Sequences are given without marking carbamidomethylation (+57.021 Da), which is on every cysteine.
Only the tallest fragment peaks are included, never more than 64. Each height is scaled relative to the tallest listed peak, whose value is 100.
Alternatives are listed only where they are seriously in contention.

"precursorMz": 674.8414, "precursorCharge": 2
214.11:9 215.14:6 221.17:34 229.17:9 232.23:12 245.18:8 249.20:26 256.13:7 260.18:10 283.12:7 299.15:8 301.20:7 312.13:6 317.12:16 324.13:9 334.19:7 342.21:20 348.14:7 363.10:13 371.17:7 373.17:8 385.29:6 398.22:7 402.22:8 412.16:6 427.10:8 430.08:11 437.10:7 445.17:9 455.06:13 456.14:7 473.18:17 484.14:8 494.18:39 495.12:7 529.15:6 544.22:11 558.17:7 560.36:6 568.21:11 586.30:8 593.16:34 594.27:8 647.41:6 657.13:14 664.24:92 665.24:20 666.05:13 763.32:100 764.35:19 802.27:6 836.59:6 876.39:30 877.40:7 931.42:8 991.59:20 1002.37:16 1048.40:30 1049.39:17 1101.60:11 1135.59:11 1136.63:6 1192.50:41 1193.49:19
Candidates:
1. GVGSGDIVAVMMGR, 0.99
Monoisotopic mass: 1347.6639 Da
Mass error: +3.2 ppm
Share of listed intensity explained: 61%
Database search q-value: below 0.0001
Protein: Plipastatin synthase subunit B (ppsB, P39846)
Protein positions: 515-528
Ion assignments:
214.11:9 [b3+] 215.14:6 [?] 221.17:34 [?] 229.17:9 [?] 232.23:12 [y2+] 245.18:8 [?] 249.20:26 [?] 256.13:7 [?] 260.18:10 [?] 283.12:7 [b4-H2O+] 299.15:8 [?] 301.20:7 [b4+] 312.13:6 [?] 317.12:16 [?] 324.13:9 [?] 334.19:7 [?] 342.21:20 [?] 348.14:7 [?] 363.10:13 [y3+] 371.17:7 [?] 373.17:8 [?] 385.29:6 [?] 398.22:7 [?] 402.22:8 [?] 412.16:6 [?] 427.10:8 [?] 430.08:11 [?] 437.10:7 [?] 445.17:9 [a6+] 455.06:13 [b6-H2O+] 456.14:7 [?] 473.18:17 [b6+] 484.14:8 [?] 494.18:39 [y4+] 495.12:7 [y4+ isotope] 529.15:6 [?] 544.22:11 [?] 558.17:7 [a7+] 560.36:6 [?] 568.21:11 [b7-H2O+ or y11++] 586.30:8 [b7+] 593.16:34 [y5+] 594.27:8 [y5+ isotope] 647.41:6 [?] 657.13:14 [?] 664.24:92 [y6+] 665.24:20 [y6+ isotope] 666.05:13 [?] 763.32:100 [y7+] 764.35:19 [y7+ isotope] 802.27:6 [?] 836.59:6 [?] 876.39:30 [y8+] 877.40:7 [y8+ isotope] 931.42:8 [?] 991.59:20 [?] 1002.37:16 [?] 1048.40:30 [y10+] 1049.39:17 [y10+ isotope] 1101.60:11 [?] 1135.59:11 [y11+] 1136.63:6 [y11+ isotope] 1192.50:41 [y12+] 1193.49:19 [y12+ isotope]

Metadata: Species sampled: Bacillus subtilis subsp. subtilis NCIB 3610 = ATCC 6051 = DSM 10. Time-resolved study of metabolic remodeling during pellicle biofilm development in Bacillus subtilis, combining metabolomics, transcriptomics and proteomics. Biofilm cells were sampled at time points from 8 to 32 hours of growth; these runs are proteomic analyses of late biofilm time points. Experimental condition: strain: NCIB 3610; material: pellicle biofilm cells; time: 28 h. The protein sample was treated with trypsin for digestion. The fragmentation method was HCD. Expect fragment mass errors of up to 0.5 m/z.